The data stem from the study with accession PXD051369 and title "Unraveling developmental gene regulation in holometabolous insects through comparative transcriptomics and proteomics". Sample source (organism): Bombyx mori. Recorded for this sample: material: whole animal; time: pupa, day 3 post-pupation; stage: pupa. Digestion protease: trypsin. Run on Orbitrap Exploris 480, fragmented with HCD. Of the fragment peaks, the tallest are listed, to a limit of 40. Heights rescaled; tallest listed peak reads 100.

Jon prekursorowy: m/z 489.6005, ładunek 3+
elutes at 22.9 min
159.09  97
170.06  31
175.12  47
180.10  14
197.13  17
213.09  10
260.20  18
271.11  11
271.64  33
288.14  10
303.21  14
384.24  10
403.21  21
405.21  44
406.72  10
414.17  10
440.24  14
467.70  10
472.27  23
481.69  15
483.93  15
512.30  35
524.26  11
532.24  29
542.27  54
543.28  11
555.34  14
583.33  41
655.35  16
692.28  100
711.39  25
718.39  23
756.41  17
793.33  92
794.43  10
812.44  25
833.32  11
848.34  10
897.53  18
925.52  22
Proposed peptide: RNLAGAQTIHGGGSK
Estimated probability: 99%
Mods: none
Mass error: +3.2 ppm
Share of listed intensity explained: 39%
Bonds covered: 7 of 14
Protein's organism: Bombyx mori
Neutral mass: 1465.780 Da
Peak labels: 542.27 is y6, 405.21 is y5, 583.33 is b6, 512.30 is b5, 271.64 is y6^2, 812.44 is b8, 711.39 is b7, 925.52 is b9, 897.53 is a9, 756.41 is y8, 655.35 is y7, 483.93 is parent-NH3^3, 555.34 is a6, 524.26 is y6-H2O, 384.24 is b3, 794.43 is b8-H2O, 406.72 is b8^2